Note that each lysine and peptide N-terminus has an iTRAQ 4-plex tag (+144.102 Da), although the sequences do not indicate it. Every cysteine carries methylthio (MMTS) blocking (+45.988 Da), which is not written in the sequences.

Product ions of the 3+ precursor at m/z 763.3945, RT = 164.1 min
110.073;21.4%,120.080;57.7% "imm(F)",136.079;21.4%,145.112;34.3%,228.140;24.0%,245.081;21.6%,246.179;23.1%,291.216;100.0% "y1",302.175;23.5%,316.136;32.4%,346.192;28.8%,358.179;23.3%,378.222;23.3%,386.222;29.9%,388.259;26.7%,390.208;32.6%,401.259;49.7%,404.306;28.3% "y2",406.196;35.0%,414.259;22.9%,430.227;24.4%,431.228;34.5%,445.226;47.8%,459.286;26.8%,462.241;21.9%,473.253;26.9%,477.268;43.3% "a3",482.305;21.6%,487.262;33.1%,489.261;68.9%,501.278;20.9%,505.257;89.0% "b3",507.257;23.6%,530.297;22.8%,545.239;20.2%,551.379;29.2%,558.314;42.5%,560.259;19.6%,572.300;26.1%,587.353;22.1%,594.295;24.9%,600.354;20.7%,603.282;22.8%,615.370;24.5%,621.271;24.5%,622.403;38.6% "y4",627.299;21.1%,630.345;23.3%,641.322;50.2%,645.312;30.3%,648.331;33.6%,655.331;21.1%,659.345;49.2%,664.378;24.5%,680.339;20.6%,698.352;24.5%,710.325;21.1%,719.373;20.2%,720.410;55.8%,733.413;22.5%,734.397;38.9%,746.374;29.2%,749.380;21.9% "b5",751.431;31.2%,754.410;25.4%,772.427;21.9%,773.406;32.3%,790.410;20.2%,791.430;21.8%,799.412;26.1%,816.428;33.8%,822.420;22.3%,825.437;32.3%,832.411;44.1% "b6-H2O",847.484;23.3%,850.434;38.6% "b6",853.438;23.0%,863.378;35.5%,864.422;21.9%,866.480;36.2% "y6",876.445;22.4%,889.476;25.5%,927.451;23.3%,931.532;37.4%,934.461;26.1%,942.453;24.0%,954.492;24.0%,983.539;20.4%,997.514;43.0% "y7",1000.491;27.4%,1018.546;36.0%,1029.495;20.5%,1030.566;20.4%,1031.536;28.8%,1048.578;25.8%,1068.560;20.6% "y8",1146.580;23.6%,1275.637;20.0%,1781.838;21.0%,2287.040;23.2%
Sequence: M[+15.9949]NVPFTLADAAMDEAFLK
Confidence: firm
Modified residues: oxidation on M1; Share of listed intensity explained: 19%; Species: Acidithiobacillus ferrooxidans; Order not fixed by the main ion series: M1-V3, P4-F5, L7-A10, D13-E14, A15-F16

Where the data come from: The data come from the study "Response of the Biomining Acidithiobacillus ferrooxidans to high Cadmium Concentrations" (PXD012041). The origin of the sample is Acidithiobacillus ferrooxidans ATCC 53993. Sample details: strain: ATCC 53993; material: cells; itraq mix: control (114), adapted to 100 mM CdSO4 (115), 60 min shock in 75 mM CdSO4 (116). Cleaved with trypsin. Acquired on TripleTOF 5600.